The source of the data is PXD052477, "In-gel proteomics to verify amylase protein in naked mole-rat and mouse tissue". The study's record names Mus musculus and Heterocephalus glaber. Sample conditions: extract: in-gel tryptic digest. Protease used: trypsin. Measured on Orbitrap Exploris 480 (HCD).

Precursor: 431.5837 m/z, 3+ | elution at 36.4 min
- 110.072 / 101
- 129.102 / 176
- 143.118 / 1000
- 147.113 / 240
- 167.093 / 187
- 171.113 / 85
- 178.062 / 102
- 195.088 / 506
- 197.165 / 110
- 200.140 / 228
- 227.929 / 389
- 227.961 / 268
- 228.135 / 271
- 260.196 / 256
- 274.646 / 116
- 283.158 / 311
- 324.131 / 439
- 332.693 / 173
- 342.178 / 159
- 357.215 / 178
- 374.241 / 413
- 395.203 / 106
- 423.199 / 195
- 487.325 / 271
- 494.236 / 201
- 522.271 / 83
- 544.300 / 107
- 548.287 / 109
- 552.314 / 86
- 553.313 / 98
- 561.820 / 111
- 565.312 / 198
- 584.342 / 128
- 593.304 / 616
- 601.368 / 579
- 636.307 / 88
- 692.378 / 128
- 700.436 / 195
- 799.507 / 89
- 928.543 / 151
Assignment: GIGHEVVNINLK (confidence 99%)
Modifications: none | Mass error: +3.4 ppm | Matched intensity: 78% | Source protein: Glutathione S-transferase omega (Gsto1, G5C8J3) | Location: 43-54 | Protein's organism: Heterocephalus glaber | Neutral mass: 1291.729 Da
Ion assignments: imm(H) at 110.072; y1-H2O at 129.102; a2 at 143.118; y1 at 147.113; int GH-CO at 167.093; b2 at 171.113; int GH at 195.088; a3 at 200.140; b3 at 228.135; y2 at 260.196; int GHE at 324.131; int NIN at 342.178; y3-NH3 at 357.215; y3 at 374.241; b8-NH3++ at 395.203; int GHEV at 423.199; y4 at 487.325; b5 at 494.236; y10++ at 561.820; a6 at 565.312; y5-NH3 at 584.342; b6 at 593.304; y5 at 601.368; b7 at 692.378; y6 at 700.436; y7 at 799.507; y8 at 928.543